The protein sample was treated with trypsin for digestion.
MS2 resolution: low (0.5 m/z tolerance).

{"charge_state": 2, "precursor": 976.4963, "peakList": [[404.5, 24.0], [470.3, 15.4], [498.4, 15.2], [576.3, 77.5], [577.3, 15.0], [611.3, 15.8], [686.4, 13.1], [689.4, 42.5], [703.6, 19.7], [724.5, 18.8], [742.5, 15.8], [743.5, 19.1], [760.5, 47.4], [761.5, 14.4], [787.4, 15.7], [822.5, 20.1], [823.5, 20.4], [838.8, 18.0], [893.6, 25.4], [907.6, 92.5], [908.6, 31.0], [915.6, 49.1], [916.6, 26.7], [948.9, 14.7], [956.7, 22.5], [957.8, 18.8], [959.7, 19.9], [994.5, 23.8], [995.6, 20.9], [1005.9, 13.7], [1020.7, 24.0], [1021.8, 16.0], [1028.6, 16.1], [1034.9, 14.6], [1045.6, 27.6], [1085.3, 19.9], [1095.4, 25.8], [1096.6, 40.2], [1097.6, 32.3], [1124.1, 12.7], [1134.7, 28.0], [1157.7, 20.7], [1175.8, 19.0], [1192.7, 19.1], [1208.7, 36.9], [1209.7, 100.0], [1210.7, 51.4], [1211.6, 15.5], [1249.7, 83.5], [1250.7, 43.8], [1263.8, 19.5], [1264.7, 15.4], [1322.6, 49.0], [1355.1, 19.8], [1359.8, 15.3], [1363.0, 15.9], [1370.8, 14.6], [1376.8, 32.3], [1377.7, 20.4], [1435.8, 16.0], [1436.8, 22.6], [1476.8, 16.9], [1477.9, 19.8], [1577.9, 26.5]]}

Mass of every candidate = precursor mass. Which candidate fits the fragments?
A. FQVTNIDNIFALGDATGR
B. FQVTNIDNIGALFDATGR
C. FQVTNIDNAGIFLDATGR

A, FQVTNIDNIFALGDATGR.

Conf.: 99%
Peak identities: y6 (576.3) | y6 isotope (577.3) | b6-NH3 (686.4) | y7 (689.4) | b6 (703.6) | y8-H2O (742.5) | y8-NH3 (743.5) | y8 (760.5) | y8 isotope (761.5) | y9 (907.6) | y9 isotope (908.6) | b8-NH3 (915.6) | b8-NH3 isotope (916.6) | y10 (1020.7) | y10 isotope (1021.8) | b9-NH3 (1028.6) | b9 (1045.6) | y11 (1134.7) | b10 (1192.7) | y12 (1249.7) | y12 isotope (1250.7) | b11 (1263.8) | b11 isotope (1264.7) | b12-NH3 (1359.8) | b12 (1376.8) | b12 isotope (1377.7) | y14 (1476.8) | y15 (1577.9)